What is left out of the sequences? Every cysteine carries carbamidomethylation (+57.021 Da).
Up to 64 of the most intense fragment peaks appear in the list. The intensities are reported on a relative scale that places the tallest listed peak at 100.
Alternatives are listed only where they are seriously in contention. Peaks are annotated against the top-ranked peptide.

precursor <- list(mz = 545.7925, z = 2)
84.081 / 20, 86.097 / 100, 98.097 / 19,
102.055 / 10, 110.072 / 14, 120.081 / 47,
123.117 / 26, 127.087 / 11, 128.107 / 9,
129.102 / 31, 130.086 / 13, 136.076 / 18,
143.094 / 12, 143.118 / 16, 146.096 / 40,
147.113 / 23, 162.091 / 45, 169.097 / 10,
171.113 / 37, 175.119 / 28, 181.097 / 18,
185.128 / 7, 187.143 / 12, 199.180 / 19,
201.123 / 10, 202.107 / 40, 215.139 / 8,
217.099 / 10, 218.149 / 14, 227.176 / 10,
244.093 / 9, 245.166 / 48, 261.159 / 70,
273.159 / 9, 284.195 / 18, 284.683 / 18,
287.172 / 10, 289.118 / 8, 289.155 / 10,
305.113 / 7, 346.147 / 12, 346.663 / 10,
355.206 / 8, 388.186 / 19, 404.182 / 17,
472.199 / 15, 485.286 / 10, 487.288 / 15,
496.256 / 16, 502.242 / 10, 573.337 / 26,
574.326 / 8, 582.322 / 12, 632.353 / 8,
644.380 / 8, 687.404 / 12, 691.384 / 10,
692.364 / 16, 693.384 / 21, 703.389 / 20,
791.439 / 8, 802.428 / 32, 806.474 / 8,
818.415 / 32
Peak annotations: 84.081 is K-NH3 immonium, 86.097 is L/I immonium, 98.097 is a1+, 102.055 is E immonium, 129.102 is y1-H2O+, 130.086 is y1-NH3+, 136.076 is Y immonium, 147.113 is y1+, 201.123 is y2-NH3+, 218.149 is y2+, 261.159 is a2+, 289.155 is b2+, 404.182 is b3+, 687.404 is y6+, 802.428 is y7+
Best hit: [+26.0157]-VYDLNEIAK (0.70)
Measured neutral mass: 1089.570 Da

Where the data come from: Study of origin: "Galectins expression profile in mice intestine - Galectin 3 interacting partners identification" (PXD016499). The sample derives from Mus musculus. Recorded for this sample: strain: C57BL/6; material: jejunum enterocytes. The digesting enzyme was trypsin. Fragmentation mode: HCD.